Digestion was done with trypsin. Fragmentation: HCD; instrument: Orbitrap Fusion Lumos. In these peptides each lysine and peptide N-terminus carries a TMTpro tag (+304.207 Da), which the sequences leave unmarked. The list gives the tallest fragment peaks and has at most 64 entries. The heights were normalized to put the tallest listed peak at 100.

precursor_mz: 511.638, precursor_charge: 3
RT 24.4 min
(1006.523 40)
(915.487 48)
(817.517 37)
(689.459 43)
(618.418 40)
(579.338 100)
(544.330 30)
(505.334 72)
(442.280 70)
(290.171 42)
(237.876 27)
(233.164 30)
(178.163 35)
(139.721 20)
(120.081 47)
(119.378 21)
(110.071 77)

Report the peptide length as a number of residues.
11 residues long.

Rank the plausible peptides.
TVIAQHHVAPR, 99%

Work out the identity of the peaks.
442.280 → y4
579.338 → y5
290.171 → y5^2
915.487 → y8
505.334 → b2
618.418 → b3
689.459 → b4
817.517 → b5
110.071 → imm(H)

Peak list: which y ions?
y4, y5 and y8.

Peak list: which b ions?
b2, b3, b4 and b5.

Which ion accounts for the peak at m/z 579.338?
m/z 579.338 = y5; the last 5 residues (HVAPR), charge 1+.